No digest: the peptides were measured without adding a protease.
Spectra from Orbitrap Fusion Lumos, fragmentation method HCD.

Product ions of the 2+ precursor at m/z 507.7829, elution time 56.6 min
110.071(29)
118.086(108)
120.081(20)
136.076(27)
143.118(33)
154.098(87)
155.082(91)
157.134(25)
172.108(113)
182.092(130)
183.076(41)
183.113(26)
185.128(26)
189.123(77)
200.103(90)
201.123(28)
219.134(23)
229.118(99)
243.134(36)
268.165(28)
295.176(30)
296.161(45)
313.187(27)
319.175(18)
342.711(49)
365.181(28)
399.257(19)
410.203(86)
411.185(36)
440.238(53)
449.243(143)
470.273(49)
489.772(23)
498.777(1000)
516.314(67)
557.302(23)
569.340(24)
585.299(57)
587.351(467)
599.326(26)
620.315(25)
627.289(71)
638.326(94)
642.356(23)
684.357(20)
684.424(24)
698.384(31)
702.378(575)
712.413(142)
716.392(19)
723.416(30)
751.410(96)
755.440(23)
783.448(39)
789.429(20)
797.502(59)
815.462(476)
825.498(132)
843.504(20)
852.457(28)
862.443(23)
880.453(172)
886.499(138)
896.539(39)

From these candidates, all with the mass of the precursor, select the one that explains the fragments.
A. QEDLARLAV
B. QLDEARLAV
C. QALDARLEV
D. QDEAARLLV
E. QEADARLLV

C; QALDARLEV.

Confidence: almost certain, 99%
Ion assignments:
  118.086 y1
  516.314 y4
  587.351 y5
  702.378 y6
  815.462 y7
  886.499 y8
  200.103 b2
  313.187 b3
  449.243 b8++
  229.118 y2-H2O
  569.340 y5-H2O
  182.092 b2-H2O
  183.076 b2-NH3
  295.176 b3-H2O
  296.161 b3-NH3
  410.203 b4-H2O
  411.185 b4-NH3
  638.326 b6-NH3
  319.175 b6-H2O++
  751.410 b7-NH3
  880.453 b8-NH3
  440.238 b8-H2O++
  172.108 a2
  498.777 prec-H2O++
  157.134 internal AL-CO
  185.128 internal AL
  243.134 internal LE
  470.273 internal ARLE